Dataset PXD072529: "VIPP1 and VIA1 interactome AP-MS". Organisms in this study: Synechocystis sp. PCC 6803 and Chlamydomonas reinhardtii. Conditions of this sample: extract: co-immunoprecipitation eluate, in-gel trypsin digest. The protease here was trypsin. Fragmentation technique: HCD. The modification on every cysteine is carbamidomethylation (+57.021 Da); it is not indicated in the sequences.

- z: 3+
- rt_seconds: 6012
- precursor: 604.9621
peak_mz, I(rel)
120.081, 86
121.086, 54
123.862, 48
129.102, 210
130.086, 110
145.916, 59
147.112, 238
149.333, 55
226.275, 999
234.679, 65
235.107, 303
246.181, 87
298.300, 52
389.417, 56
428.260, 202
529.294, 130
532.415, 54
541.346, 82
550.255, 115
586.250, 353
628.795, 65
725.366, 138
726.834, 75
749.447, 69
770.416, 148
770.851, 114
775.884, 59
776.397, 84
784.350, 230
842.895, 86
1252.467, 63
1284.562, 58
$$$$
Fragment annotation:
147.112  y1
246.181  y2
529.294  y5
725.366  y13²⁺
775.884  y14²⁺
1284.562  b11
129.102  y1-H2O
130.086  y1-NH3
235.107  a2
120.081  immonium F
Candidates:
* DFTAQIQTLDIPGEVK with a calcium ion in place of two protons (+37.947 Da) (unlocalised), tentative